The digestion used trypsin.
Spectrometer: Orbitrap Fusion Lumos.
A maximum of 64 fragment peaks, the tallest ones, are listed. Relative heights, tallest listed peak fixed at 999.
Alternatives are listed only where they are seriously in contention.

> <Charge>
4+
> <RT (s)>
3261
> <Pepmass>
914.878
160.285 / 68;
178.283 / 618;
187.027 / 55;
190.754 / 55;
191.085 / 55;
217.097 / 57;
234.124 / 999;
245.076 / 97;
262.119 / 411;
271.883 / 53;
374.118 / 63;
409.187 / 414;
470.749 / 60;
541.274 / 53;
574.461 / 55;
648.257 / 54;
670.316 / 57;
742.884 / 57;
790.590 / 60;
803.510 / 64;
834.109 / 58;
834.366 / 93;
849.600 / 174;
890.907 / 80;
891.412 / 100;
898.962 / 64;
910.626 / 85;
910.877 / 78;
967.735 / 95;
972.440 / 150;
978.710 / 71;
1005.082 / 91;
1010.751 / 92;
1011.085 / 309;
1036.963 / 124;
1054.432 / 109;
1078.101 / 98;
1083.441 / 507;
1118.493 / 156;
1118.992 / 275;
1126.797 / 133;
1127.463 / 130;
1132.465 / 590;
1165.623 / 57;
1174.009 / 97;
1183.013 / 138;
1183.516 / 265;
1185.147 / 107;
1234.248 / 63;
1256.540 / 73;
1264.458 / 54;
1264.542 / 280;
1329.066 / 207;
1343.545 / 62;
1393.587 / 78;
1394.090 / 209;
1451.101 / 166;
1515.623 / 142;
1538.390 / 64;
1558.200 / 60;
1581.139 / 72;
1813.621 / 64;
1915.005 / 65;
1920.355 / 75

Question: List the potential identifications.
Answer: NFFSMEDEEYEYEYIETERESHEEHEQK
Conf.: 99%

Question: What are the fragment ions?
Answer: 234.124 (a2), 245.076 (int. ED), 262.119 (b2), 374.118 (int. EDE), 409.187 (b3), 541.274 (y4), 670.316 (y5), 834.366 (y13 2+), 849.600 (y26 4+), 890.907 (y14 2+), 891.412 (y14 2+ isotope), 910.626 (prec-NH3 4+), 910.877 (prec-NH3 4+ isotope), 967.735 (y22 3+), 972.440 (y15 2+), 1010.751 (y23 3+), 1011.085 (y23 3+ isotope), 1036.963 (y16 2+), 1054.432 (y24 3+), 1083.441 (y25 3+), 1118.493 (y17 2+), 1118.992 (y17 2+ isotope), 1132.465 (y26 3+), 1174.009 (y18-H2O 2+), 1183.013 (y18 2+), 1183.516 (y18 2+ isotope), 1264.542 (y19 2+), 1329.066 (y20 2+), 1393.587 (y21 2+), 1394.090 (y21 2+ isotope), 1451.101 (y22 2+), 1515.623 (y23 2+), 1581.139 (y24 2+)